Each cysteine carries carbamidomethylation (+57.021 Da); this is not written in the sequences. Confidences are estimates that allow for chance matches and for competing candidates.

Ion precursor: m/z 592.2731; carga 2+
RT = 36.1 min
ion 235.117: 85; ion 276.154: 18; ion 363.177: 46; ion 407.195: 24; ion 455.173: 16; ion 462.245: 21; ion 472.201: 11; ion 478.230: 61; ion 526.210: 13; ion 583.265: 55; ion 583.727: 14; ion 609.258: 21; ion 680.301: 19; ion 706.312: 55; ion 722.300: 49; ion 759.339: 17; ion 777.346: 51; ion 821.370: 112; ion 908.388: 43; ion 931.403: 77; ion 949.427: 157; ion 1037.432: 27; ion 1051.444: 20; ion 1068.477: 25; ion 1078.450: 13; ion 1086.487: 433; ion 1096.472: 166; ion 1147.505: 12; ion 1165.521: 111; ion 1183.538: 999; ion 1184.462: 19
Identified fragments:
276.154 → y2 +EK
407.195 → y3 +M
478.230 → y4 +A
722.300 → y6 +ED
821.370 → y7 +V
949.427 → y8 +Q
1086.487 → y9 +H
235.117 → b2 +PH
363.177 → b3 +Q
462.245 → b4 +V
706.312 → b6 +ED
777.346 → b7 +A
908.388 → b8 +M
1037.432 → b9 +E
1068.477 → y9-H2O
759.339 → b7-H2O
583.265 → parent-H2O^2
1183.538 → parent
472.201 → QVED internal
Top hit: PHQVEDAMEK
Conf.: high
Alternatives: nothing close
PTMs: none | Bonds covered: 8 of 9 | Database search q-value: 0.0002 | Species: Caulobacter vibrioides | Neutral mass: 1182.532 Da | Specificity: one end was not made by the enzyme | Order taken from the database: E5-D6

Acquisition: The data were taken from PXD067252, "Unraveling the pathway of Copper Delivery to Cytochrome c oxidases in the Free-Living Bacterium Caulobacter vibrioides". The origin of the sample is Caulobacter vibrioides NA1000. The sample: strain: NA1000; material: whole cells. Protease: trypsin. Mass spectrometer: timsTOF Pro.